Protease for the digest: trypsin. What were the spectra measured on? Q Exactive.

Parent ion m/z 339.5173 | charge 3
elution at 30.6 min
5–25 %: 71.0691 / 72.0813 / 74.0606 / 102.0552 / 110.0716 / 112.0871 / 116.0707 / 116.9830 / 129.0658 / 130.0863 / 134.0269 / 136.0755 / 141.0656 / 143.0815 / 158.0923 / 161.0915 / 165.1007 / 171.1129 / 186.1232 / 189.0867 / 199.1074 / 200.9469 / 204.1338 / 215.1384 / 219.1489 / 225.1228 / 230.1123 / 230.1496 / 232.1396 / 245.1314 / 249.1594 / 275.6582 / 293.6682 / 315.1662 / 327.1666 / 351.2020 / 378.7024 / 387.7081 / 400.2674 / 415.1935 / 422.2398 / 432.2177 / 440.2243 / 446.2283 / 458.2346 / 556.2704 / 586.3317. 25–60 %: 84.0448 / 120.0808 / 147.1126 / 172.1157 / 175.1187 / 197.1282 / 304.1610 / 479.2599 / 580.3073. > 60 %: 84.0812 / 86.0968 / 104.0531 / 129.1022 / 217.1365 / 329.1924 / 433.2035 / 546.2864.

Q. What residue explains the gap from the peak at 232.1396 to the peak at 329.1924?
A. The spacing comes out at 97.0528. That corresponds to proline (P), residue mass 97.0528.

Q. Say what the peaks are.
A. y1 +R 175.12; y2 +G 232.14; y3 +P 329.19; y3^2+ 165.10; y4 +E 458.23; y5 +K 586.33; y5^2+ 293.67; y7^2+ +ST 387.71; y1-NH3 158.09; y4-H2O 440.22; y7-H2O^2+ 378.70; b2-H2O 225.12; a1 102.06; a2 215.14; imm(T) 74.06; imm(E-H2O) 84.04; imm(K-NH3) 84.08; imm(L/I) 86.10; imm(R-NH3) 112.09

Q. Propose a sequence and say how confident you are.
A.
- ELSTKEPGR	99%

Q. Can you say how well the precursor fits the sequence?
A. By calculation the m/z is 339.5172, which means an error of +0.2 ppm.

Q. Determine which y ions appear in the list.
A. y1, y2, y3, y4, y5 and y7.